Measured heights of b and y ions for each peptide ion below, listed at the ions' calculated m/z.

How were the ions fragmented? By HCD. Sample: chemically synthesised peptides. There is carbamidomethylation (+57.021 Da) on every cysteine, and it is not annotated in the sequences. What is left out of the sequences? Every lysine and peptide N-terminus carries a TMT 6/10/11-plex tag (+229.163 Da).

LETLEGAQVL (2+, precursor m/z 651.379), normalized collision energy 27
(132.102; 870) [y1+],
(231.170; 5074) [y2+],
(343.254; 435) [b1+],
(359.229; 870) [y3+],
(573.345; 1015) [b3+],
(616.330; 290) [y6+],
(686.429; 4349) [b4+],
(815.471; 6812) [b5+],
(872.493; 7969) [b6+],
(943.530; 6377) [b7+],
(1071.588; 10000) [b8+],
(1170.657; 290) [b9+]

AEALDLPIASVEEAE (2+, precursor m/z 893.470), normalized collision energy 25
(148.060; 800) [y1+],
(219.098; 1100) [y2+],
(348.140; 800) [y3+],
(430.250; 200) [b2+],
(477.183; 1100) [y4+],
(501.287; 300) [b3+],
(576.251; 400) [y5+],
(614.371; 600) [b4+],
(663.283; 500) [y6+],
(729.398; 2300) [b5+],
(734.320; 500) [y7+],
(842.482; 10000) [b6+],
(939.535; 300) [b7+],
(944.457; 1300) [y9+],
(1052.619; 3401) [b8+],
(1057.541; 100) [y10+],
(1123.656; 2800) [b9+],
(1210.688; 1200) [b10+],
(1309.756; 800) [b11+],
(1438.799; 400) [b12+]

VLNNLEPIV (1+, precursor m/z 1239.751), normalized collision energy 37
(231.170; 300) [y2+],
(328.223; 500) [y3+],
(329.239; 7900) [b1+],
(442.323; 4399) [b2+],
(556.366; 5000) [b3+],
(670.409; 10000) [b4+],
(783.493; 3999) [b5+],
(912.535; 3301) [b6+],
(1009.588; 400) [b7+]

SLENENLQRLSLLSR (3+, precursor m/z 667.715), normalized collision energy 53
(175.119; 8901) [y1+],
(262.151; 2000) [y2+],
(317.202; 10000) [b1+],
(375.235; 1100) [y3+],
(430.286; 5601) [b2+],
(488.319; 600) [y4+],
(559.329; 5298) [b3+],
(575.351; 1100) [y5+],
(657.354; 300) [b9++],
(673.372; 2700) [b4+],
(688.435; 800) [y6+],
(757.412; 100) [b11++],
(802.414; 1200) [b5+],
(916.457; 600) [b6+]

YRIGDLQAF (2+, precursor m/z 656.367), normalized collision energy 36
(166.086; 2100) [y1+],
(237.123; 800) [y2+],
(393.234; 300) [b1+],
(417.737; 10000) [b5++],
(474.279; 1000) [b6++],
(538.309; 6099) [b7++],
(549.335; 300) [b2+],
(573.827; 1200) [b8++],
(719.440; 200) [b4+],
(834.467; 3000) [b5+],
(919.500; 300) [y8+],
(947.551; 900) [b6+],
(1075.610; 800) [b7+],
(1146.647; 100) [b8+]

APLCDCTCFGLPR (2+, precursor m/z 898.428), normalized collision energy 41
(175.119; 3401) [y1+],
(272.172; 5298) [y2+],
(301.207; 10000) [b1+],
(385.256; 800) [y3+],
(398.260; 1500) [b2+],
(442.277; 2300) [y4+],
(511.344; 3401) [b3+],
(589.346; 2000) [y5+],
(671.375; 1400) [b4+],
(749.376; 1400) [y6+],
(786.402; 3401) [b5+],
(850.424; 1100) [y7+],
(946.432; 1000) [b6+],
(1010.455; 6201) [y8+],
(1047.480; 800) [b7+],
(1125.482; 1500) [y9+],
(1207.511; 500) [b8+],
(1285.512; 1400) [y10+],
(1354.579; 200) [b9+],
(1398.596; 700) [y11+],
(1411.601; 300) [b10+],
(1495.649; 2000) [y12+]